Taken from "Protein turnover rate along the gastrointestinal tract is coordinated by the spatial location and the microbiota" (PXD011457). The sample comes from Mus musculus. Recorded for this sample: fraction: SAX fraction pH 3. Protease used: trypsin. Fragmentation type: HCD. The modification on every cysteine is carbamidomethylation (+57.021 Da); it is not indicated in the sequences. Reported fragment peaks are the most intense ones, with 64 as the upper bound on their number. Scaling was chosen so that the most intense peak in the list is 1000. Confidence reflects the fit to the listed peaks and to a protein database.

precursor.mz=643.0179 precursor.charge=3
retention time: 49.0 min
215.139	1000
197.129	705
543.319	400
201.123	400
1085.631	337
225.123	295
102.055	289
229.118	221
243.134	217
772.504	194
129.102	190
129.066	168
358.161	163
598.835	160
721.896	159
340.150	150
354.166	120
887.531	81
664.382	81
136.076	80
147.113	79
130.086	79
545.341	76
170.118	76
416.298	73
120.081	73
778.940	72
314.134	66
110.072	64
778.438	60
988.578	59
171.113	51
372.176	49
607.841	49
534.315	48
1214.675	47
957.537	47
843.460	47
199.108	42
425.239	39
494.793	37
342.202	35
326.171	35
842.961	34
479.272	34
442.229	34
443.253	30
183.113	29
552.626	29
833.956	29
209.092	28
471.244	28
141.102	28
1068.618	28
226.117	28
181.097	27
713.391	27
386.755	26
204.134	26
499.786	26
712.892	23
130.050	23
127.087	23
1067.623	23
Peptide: EIEIDIEPTDKVERIK
Estimated confidence: very strong
Elemental formula: C84H143N21O30; Precursor error: +0.5 ppm; Bonds covered: 12 of 15; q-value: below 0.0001; From protein: Ubiquitin-like protein NEDD8 (Nedd8, P29595); Position in protein: 12-27; Precursor neutral mass: 1926.032 Da
Peak annotations: a1 at 102.055; y1-H2O at 129.102; y1-NH3 at 130.086; y1 at 147.113; internal-PT-CO at 171.113; internal-PT-H2O at 181.097; internal-PT at 199.108; internal-ID-CO at 201.123; a2 at 215.139; b2-H2O at 225.123; internal-ID at 229.118; b2 at 243.134; internal-PTD at 314.134; internal-EID-H2O at 340.150; internal-IDI at 342.202; b3-H2O at 354.166; internal-EID at 358.161; b3 at 372.176; y6++ at 386.755; y3 at 416.298; internal-PTDK at 442.229; internal-IEID at 471.244; y8++ at 494.793; y9-H2O++ at 534.315; y9++ at 543.319; y4 at 545.341; y10-H2O++ at 598.835; y10++ at 607.841; y11++ at 664.382; y12-H2O++ at 712.892; y12-H2O++ isotope at 713.391; y12++ at 721.896; y6 at 772.504; y13++ at 778.438; y13++ isotope at 778.940; y14-H2O++ at 833.956; y14++ at 842.961; y14++ isotope at 843.460; y7 at 887.531; y8 at 988.578; y9-H2O at 1067.623; y9-H2O isotope at 1068.618; y9 at 1085.631; y10 at 1214.675